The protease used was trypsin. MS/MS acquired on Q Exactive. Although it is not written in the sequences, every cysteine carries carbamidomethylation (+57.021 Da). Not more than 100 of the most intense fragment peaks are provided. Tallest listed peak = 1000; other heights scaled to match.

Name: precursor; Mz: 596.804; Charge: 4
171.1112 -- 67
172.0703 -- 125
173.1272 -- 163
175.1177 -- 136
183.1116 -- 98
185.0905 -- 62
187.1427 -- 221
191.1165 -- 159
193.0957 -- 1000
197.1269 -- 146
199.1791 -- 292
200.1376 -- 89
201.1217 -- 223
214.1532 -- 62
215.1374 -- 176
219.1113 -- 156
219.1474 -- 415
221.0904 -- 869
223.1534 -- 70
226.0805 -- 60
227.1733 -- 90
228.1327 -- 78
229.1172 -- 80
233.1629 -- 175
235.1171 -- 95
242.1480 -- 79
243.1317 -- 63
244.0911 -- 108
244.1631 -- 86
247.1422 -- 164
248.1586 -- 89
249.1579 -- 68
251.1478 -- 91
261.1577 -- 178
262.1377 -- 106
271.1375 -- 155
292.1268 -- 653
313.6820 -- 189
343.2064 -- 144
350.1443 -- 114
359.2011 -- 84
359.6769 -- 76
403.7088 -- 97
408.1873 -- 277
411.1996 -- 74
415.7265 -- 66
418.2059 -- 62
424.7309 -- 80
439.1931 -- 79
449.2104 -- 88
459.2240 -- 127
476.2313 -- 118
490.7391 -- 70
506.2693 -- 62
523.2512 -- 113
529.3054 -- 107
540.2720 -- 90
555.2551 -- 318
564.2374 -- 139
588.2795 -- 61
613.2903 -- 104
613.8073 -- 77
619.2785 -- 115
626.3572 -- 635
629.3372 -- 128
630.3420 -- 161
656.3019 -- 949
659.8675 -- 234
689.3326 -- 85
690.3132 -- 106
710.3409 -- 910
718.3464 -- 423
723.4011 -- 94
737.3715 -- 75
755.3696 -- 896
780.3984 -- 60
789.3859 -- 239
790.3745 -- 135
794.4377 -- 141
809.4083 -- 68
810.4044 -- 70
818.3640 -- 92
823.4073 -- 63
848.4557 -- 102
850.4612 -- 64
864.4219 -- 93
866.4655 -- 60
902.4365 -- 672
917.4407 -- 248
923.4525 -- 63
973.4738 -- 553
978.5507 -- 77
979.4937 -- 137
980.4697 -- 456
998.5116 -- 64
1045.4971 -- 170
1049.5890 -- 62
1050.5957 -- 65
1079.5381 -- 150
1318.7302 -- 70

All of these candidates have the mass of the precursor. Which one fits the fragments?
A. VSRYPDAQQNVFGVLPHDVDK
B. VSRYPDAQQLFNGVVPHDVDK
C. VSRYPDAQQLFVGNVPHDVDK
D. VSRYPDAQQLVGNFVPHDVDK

Pick C, VSRYPDAQQLFVGNVPHDVDK.

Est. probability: 0.99
Peak labels:
262.1377	y2
476.2313	y4
613.2903	y5
710.3409	y6
809.4083	y7
923.4525	y8
980.4697	y9
490.7391	y9(2+)
1079.5381	y10
540.2720	y10(2+)
613.8073	y11(2+)
343.2064	b3
506.2693	b4
718.3464	b6
359.6769	b6(2+)
789.3859	b7
917.4407	b8
459.2240	b8(2+)
1045.4971	b9
523.2512	b9(2+)
271.1375	internal-VGN
350.1443	internal-PHD
418.2059	internal-FVGN
449.2104	internal-VPHD
564.2374	internal-PHDVD
810.4044	y7+i